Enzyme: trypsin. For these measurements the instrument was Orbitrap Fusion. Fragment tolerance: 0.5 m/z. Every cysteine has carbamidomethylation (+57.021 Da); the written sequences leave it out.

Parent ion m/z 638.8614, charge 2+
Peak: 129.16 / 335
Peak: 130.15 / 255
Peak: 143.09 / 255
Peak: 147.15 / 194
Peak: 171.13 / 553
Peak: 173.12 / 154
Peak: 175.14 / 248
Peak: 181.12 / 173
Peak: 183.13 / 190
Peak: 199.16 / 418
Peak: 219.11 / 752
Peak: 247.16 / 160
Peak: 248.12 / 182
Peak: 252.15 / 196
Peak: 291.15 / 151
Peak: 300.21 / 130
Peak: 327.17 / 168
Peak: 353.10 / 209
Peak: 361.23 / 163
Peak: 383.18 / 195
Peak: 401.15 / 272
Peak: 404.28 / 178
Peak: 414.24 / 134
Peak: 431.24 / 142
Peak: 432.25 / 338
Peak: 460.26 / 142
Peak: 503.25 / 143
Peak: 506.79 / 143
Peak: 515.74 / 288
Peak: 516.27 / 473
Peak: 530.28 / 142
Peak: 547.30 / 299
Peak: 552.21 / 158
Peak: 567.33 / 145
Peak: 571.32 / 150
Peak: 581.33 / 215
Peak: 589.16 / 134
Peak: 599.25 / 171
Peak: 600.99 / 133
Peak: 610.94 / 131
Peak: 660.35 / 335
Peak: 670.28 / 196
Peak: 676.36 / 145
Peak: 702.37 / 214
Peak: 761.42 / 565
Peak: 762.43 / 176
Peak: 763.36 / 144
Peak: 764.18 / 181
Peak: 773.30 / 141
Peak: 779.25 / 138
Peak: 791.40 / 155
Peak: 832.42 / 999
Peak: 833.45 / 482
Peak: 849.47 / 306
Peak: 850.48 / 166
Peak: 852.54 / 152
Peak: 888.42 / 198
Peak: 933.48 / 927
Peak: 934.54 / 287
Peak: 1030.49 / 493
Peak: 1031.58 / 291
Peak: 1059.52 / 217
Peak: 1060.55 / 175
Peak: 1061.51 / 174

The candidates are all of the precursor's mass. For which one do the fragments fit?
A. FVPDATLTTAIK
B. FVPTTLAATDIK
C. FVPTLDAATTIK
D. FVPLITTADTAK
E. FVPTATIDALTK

E fits best.

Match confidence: 0.99
Interpreted peaks:
832.42 → y8
933.48 → y9
219.11 → a2
761.42 → y7
1030.49 → y10
833.45 → y8 13C
516.27 → b5
432.25 → y4
660.35 → y6
129.16 → y1-H2O
547.30 → y5
1031.58 → y10 13C
515.74 → y10++
934.54 → y9 13C
702.37 → a7
888.42 → a9
147.15 → y1
248.12 → y2
762.43 → y7 13C
599.25 → b6-H2O
361.23 → y3
247.16 → b2
530.28 → y5-NH3
414.24 → y4-H2O